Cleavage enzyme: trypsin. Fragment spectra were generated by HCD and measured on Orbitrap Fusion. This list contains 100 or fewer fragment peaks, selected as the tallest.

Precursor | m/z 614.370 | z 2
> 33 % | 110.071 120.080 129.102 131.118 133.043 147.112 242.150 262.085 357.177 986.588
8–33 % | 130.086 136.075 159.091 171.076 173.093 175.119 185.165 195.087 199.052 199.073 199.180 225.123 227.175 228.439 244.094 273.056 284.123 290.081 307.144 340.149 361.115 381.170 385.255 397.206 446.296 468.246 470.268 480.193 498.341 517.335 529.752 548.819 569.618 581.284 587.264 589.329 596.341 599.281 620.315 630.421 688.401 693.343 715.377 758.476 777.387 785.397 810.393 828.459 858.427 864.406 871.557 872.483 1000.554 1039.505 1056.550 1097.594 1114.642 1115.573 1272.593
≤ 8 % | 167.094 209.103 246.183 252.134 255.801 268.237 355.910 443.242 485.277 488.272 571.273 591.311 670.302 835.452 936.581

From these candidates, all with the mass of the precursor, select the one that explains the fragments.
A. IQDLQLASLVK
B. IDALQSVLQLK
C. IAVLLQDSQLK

A (IQDLQLASLVK). Counting the matched b and y ions gives 12 for A, 2 for B and 2 for C.

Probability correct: 99%
Labelled peaks:
ion	m/z
y1-H2O	129.102
y1-NH3	130.086
y1	147.112
b2-NH3	225.123
b2	242.150
y2	246.183
b3-NH3	340.149
b3	357.177
y4	446.296
b4	470.268
y9-NH3++	485.277
y5	517.335
y10-H2O++	548.819
b5-NH3	581.284
y6	630.421
y7	758.476
y8	871.557
y9	986.588
y10	1114.642